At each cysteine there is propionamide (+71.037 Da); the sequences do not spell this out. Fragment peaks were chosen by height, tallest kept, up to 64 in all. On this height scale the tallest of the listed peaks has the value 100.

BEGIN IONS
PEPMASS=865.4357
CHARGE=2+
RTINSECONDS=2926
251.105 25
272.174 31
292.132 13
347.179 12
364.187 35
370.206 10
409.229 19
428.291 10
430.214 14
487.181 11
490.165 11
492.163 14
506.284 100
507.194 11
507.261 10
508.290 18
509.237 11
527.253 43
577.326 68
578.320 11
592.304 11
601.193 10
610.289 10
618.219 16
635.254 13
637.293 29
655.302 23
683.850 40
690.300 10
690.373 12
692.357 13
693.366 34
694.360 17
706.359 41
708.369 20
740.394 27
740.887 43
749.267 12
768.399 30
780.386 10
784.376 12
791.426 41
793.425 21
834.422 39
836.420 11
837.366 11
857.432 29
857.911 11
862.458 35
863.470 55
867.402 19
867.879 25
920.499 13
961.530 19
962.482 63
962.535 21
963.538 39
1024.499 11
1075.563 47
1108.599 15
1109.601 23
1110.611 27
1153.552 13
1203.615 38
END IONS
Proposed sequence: SYLYQLQQEAPHPR (confident)
PTMs: none
Elemental formula: C78H116N22O23
Mass error: -0.9 ppm
Matched intensity: 49%
Bond coverage: 11 of 13
Observed mass: 1728.857 Da
Order taken from the database: S1-Y2, P13-R14
Peak labels: b2 251.11 | y2 272.17 | internal YQ 292.13 | b3 364.19 | internal QLQ 370.21 | y3 409.23 | y4 506.28 | b4-H2O 509.24 | b4 527.25 | y5 577.33 | b5-H2O 637.29 | b5 655.30 | y11++ 683.85 | y6 706.36 | y12++ 740.39 | b6 768.40 | y7 834.42 | y8 962.48 | b8 1024.50 | y9 1075.56 | b9 1153.55 | y10 1203.62

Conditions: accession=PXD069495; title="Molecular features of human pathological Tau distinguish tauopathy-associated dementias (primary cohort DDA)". This one is from Homo sapiens. Sample conditions: material: cerebral cortex; clinical group: chronic traumatic encephalopathy; extract: sarkosyl-insoluble fraction. The enzyme used for digestion was trypsin. Tandem mass spectra were obtained on timsTOF Pro.